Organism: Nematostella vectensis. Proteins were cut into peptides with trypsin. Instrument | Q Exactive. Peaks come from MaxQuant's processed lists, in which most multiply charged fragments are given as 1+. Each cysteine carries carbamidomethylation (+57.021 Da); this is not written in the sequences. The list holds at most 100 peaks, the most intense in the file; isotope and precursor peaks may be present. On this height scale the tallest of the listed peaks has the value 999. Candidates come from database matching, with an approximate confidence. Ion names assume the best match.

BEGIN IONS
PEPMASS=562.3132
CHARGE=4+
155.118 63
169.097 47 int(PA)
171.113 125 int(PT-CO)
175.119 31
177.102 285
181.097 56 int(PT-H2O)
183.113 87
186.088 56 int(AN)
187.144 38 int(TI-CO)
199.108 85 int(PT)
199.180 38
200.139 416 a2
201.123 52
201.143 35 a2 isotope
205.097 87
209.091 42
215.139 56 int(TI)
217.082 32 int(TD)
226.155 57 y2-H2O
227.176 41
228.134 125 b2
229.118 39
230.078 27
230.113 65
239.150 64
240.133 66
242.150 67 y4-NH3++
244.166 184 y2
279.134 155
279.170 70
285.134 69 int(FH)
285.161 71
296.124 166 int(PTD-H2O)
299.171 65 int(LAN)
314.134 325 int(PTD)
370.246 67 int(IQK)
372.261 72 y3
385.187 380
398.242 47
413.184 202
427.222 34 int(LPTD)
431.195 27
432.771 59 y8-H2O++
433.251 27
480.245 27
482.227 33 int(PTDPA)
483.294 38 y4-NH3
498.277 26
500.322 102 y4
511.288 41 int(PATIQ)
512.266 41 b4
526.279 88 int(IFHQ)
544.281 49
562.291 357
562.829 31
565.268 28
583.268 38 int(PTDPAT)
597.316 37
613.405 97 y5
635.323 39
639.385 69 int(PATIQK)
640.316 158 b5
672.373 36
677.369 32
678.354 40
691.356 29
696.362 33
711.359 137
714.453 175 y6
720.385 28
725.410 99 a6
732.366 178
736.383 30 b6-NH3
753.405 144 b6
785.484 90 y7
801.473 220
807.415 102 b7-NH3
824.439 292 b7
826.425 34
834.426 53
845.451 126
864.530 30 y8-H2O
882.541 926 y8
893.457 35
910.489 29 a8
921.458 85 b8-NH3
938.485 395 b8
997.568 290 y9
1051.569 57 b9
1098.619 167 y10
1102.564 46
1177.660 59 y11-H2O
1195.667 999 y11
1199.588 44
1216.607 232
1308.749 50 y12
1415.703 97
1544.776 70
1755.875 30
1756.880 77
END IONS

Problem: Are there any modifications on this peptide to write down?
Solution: No modifications to list.

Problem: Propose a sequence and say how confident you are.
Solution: {"NIFHQLANLPTDPATIQKPK": 0.99}

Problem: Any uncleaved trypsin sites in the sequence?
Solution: None present.

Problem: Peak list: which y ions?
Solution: y2, y3, y4, y5, y6, y7, y8, y9, y10, y11 and y12.

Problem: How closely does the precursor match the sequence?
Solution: Error in ppm: +0.8 (calculated m/z 562.3128).

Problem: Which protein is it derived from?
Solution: Protein HID1 (NEMVEDRAFT_v1g198576, A7RKV1), residues 519 to 538; the same sequence is also encoded elsewhere (other genes: 1).